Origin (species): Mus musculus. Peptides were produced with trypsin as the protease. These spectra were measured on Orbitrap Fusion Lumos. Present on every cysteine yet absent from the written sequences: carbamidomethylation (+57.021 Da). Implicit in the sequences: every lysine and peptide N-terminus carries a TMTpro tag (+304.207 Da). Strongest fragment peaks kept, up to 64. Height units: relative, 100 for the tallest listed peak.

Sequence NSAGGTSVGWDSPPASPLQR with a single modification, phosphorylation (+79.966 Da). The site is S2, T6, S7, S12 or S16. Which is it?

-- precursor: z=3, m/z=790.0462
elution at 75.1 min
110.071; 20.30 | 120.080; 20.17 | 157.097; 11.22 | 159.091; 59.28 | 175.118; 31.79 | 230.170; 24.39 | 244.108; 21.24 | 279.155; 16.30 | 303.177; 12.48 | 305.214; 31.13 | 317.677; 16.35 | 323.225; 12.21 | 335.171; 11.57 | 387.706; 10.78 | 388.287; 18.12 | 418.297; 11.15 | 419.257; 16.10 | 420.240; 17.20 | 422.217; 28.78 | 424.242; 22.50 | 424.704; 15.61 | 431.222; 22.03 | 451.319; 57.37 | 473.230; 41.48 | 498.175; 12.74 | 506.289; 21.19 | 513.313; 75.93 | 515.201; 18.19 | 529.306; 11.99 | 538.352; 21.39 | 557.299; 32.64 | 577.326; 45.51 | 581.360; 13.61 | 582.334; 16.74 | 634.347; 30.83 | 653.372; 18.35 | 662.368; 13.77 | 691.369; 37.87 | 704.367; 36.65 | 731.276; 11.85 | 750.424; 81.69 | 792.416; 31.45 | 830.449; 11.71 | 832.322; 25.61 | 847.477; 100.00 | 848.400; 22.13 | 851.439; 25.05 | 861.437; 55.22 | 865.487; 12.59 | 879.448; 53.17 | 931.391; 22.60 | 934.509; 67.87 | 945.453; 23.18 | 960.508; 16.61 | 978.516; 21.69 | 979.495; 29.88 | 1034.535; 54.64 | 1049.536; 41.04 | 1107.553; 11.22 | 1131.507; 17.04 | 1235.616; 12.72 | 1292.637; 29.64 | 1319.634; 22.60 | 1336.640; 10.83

Ion(s) y(8)²⁺ at 473.230, y(7) at 848.400 and y(8) at 945.453: match for S16, no match for S12. Localization to S16 is in line with y(8)²⁺ at 473.230, b(7) at 879.448 and y(8) at 945.453; localization to S7 is not. S16, not T6, is consistent with y(8)²⁺ at 473.230, b(6) at 792.416 and b(7) at 879.448. Site assignment: S16 (NSAGGTSVGWDSPPAS[Phospho]PLQR).

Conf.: high, 99%
Ion assignments: 157.097 = internal-VG, 159.091 = imm W, 175.118 = y(1), 244.108 = internal-GW, 303.177 = y(2), 305.214 = tag ion, 419.257 = b(1), 424.242 = y(8)-H3PO4²⁺, 424.704 = y(7)²⁺, 473.230 = y(8)²⁺, 506.289 = b(2), 513.313 = y(4), 577.326 = b(3), 582.334 = y(5)-H3PO4, 634.347 = b(4), 653.372 = y(6)-H3PO4, 691.369 = b(5), 750.424 = y(7)-H3PO4, 792.416 = b(6), 847.477 = y(8)-H3PO4, 848.400 = y(7), 861.437 = b(7)-H2O, 879.448 = b(7), 934.509 = y(9)-H3PO4, 945.453 = y(8), 960.508 = b(8)-H2O, 978.516 = b(8), 1049.536 = y(10)-H3PO4, 1235.616 = y(11)-H3PO4, 1292.637 = y(12)-H3PO4, 1336.640 = b(11)